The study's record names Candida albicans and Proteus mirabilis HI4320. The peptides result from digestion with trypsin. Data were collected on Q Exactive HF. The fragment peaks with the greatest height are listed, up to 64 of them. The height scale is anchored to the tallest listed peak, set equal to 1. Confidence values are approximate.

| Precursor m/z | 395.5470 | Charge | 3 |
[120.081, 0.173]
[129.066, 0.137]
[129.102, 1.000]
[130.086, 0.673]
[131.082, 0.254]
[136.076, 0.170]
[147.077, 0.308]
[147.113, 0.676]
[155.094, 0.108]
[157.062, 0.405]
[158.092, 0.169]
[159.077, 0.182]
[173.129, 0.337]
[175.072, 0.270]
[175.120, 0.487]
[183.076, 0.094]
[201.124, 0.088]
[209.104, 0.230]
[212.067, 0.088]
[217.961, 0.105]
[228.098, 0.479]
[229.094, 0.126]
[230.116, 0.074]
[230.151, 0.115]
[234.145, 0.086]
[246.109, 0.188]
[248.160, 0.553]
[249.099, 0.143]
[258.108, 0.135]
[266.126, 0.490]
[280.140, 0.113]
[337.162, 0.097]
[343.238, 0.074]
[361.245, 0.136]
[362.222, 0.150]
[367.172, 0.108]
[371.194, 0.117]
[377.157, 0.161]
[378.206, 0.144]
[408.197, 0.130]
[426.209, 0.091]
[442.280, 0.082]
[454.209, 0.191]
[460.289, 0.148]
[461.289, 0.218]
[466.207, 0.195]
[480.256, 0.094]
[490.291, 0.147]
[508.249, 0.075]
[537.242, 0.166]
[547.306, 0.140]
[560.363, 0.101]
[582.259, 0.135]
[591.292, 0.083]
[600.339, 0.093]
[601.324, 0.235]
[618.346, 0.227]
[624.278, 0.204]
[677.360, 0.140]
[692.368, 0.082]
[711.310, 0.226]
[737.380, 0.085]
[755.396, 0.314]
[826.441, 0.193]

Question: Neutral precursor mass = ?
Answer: The expression (m/z − 1.00728) × 3 evaluates to 1183.619 Da.

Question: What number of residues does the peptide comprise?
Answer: Residue count: 11.

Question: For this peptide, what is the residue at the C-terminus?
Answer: Lysine, symbol K.

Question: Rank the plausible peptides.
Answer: ISSAAHQELTK (99%)

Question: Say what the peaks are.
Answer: y1 = 147.113; y2 = 248.160; y3 = 361.245; y4 = 490.291; y5 = 618.346; y6++ = 378.206; y7 = 826.441; b2 = 201.124; y1-H2O = 129.102; y1-NH3 = 130.086; y2-H2O = 230.151; y3-H2O = 343.238; y5-H2O = 600.339; y5-NH3 = 601.324; a2 = 173.129; int SSA-H2O = 228.098; int SAA = 230.116; int SSA = 246.109; int AAH = 280.140; int AHQ = 337.162; int SAAH = 367.172; int QEL = 371.194; int AAHQ = 408.197; int AHQE = 466.207; int HQEL = 508.249

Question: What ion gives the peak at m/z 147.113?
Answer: The peak at m/z 147.113 is the ion y1, which here means the last residue (K), charge 1+.

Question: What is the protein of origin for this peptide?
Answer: NADH dehydrogenase (ndh, B4EVE9, Proteus mirabilis), residues 229 to 239.

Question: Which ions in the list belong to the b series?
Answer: b2.

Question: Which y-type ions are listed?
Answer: y1, y2, y3, y4, y5, y6 and y7.